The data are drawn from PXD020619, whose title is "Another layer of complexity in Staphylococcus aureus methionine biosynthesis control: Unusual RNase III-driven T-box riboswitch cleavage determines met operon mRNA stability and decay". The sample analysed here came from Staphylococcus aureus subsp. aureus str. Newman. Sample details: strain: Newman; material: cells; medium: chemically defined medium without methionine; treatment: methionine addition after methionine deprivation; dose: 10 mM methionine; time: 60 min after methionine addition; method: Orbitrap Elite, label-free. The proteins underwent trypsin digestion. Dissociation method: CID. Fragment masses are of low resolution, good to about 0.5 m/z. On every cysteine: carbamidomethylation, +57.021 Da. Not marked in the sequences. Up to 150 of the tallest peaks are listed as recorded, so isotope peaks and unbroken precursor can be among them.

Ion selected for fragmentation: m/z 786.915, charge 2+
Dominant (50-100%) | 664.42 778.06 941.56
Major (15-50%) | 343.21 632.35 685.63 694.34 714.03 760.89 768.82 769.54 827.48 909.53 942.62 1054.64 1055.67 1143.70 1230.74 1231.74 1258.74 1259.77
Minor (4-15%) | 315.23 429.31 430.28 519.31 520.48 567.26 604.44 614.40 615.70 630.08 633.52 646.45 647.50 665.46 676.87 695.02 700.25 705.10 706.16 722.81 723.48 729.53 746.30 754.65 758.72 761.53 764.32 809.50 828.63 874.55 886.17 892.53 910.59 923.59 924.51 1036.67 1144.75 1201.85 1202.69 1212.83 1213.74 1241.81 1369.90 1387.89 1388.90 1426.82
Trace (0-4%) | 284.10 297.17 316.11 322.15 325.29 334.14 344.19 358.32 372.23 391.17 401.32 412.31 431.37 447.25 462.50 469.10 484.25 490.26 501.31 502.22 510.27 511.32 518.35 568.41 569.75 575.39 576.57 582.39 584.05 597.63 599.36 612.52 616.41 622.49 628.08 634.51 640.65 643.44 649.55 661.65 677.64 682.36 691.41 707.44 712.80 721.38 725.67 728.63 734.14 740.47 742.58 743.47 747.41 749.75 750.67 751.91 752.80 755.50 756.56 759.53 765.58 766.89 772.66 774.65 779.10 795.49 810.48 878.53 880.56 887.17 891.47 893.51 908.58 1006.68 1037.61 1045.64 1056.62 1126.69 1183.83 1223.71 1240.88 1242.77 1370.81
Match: GKEGFINYPHSPVK (confidence 99%)
Formula: C73H109N19O20
Explained intensity: 68%
Cleavages seen: 11 of 13
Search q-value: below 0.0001
Species: Staphylococcus aureus
Residues the ladder does not order: G1-K2, P12-V13
Peaks accounted for:
297.17,b_3-H2O
315.23,b_3
343.21,y_3
372.23,b_4
412.31,y_4-H2O
430.28,y_4
431.37,y_4 iso1
501.31,b_5-H2O
502.22,b_5-NH3
519.31,b_5
520.48,b_5 iso1
567.26,y_5
568.41,y_5 iso1
604.44,a_6
614.40,b_6-H2O
632.35,b_6
633.52,b_6 iso1
646.45,y_6-H2O
664.42,y_6
665.46,y_6 iso1
685.63,y_12-H2O++
694.34,y_12++
714.03,b_13++
746.30,b_7
747.41,b_7 iso1
778.06,prec-H2O++
809.50,y_7-H2O
827.48,y_7
828.63,y_7 iso1
891.47,b_8-H2O
892.53,b_8-NH3
893.51,b_8-NH3 iso1
909.53,b_8
910.59,b_8 iso1
923.59,y_8-H2O
941.56,y_8
942.62,y_8 iso1
1036.67,y_9-H2O
1054.64,y_9
1055.67,y_9 iso1
1126.69,b_10-NH3
1143.70,b_10
1144.75,b_10 iso1
1201.85,y_10
1230.74,b_11
1231.74,b_11 iso1
1258.74,y_11
1259.77,y_11 iso1
1387.89,y_12
1388.90,y_12 iso1
1426.82,b_13